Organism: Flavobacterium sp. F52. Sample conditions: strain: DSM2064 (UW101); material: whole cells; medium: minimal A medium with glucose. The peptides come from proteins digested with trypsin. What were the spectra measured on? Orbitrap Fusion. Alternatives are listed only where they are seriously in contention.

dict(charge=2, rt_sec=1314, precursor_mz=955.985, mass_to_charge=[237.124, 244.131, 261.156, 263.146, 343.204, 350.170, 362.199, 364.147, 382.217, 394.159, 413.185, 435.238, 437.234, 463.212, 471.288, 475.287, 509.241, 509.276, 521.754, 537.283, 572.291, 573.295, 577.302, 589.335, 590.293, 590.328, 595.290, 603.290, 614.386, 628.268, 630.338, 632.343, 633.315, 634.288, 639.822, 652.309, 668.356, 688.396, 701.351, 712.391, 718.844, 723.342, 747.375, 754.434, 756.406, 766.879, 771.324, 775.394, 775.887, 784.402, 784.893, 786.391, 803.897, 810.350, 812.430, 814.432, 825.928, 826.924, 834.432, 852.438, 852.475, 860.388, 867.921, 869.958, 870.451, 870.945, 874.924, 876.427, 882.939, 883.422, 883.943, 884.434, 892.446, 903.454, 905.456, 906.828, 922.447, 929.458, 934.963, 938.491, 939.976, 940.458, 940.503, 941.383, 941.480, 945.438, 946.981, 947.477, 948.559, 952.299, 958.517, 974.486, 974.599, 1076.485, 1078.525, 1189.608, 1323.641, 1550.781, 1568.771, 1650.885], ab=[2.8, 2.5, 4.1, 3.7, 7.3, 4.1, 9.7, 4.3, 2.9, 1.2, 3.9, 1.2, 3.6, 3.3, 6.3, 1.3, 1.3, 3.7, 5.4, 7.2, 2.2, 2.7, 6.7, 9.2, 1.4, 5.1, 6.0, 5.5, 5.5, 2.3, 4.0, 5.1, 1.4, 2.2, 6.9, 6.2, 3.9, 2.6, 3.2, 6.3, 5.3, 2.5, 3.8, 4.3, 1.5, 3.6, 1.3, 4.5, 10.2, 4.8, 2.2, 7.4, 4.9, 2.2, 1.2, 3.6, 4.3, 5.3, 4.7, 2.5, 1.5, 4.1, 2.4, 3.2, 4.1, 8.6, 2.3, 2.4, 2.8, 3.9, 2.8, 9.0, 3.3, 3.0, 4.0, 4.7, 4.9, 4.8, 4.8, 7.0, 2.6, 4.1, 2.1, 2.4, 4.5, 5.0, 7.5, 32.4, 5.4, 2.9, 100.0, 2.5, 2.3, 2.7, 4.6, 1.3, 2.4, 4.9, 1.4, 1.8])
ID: TAAVGHDAHISYVNLTNK
Assignment confidence: 99%
Could also be: nothing close
Mods: none
Molecular formula: C83H131N25O27
Explained intensity: 34%
Bond coverage: 15 of 17
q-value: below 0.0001
Interpreted peaks:
- y2, 261.156
- y3, 362.199
- y4, 475.287
- y5, 589.335
- y6, 688.396
- y8, 938.491
- y11++, 630.338
- y14, 1568.771
- y14++, 784.893
- y15++, 834.432
- y16++, 869.958
- y17++, 905.456
- b3, 244.131
- b4, 343.204
- b6, 537.283
- b7, 652.309
- b8, 723.342
- b9, 860.388
- b14++, 718.844
- b15++, 775.394
- b16++, 825.928
- b17++, 882.939
- y13-H2O++, 747.375
- y14-H2O, 1550.781
- y14-H2O++, 775.887
- b7-H2O, 634.288
- b11-H2O++, 521.754
- b12-H2O++, 603.290
- b15-NH3++, 766.879
- prec-H2O++, 946.981
- prec-NH3++, 947.477
- internal-SYV, 350.170